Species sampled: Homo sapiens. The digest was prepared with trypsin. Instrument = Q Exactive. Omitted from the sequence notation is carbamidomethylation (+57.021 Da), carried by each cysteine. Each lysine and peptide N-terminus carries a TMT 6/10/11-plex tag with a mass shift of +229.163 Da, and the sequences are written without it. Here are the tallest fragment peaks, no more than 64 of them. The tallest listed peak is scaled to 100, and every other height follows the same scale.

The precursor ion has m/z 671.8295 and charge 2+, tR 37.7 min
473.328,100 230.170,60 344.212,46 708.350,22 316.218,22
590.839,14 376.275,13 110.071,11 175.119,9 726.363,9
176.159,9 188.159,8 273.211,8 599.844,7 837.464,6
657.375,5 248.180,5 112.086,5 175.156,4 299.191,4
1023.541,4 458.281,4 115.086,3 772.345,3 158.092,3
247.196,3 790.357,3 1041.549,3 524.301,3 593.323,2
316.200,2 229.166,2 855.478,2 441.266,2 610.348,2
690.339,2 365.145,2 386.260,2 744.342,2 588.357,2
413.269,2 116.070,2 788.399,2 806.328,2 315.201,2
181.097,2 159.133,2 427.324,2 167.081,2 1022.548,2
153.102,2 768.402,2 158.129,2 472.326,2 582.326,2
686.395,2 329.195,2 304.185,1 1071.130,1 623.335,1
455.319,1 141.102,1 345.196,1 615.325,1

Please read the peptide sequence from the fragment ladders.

A precursor at m/z 671.8295 with charge 2+ means a neutral mass of 1341.644 Da.

y-ion series, C-terminus onward, starting at 19.018 (water plus a proton):
y1 376.275: +357.257 = K(+229.16)
y2 473.328: +97.053 = P
y3 588.357: +115.029 = D
MH+ exceeds the last y ion by 754.29, corresponding to residues left unassigned

b ladder as read from the N-terminus, with a proton (1.007) as the base:
b1 344.212: +343.205 = N with the terminal +229.16
b2 441.266: +97.054 = P

Between the cleavages of b 441.266 and y 588.357, by the precursor mass: 314.04 = residues left unassigned

That gives NP<gap 314.04>DPK; these steps do not settle the rest.

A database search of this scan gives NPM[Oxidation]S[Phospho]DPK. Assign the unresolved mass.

The gap of 314.04 is M[Oxidation]S[Phospho], calculated 314.034.
Peptide mass: 1341.641 Da (calculated).

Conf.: very high
Peak annotations: y1 (376.28), y2 (473.33), y3 (588.36), b1 (344.21), b2 (441.27), y2-18 (455.32), y4-98 (657.38), y4-98(2+) (329.20), b3-64 (524.30), b5-98 (772.35), b5-64 (806.33), a1 (316.22), a2 (413.27), whole tag (230.17)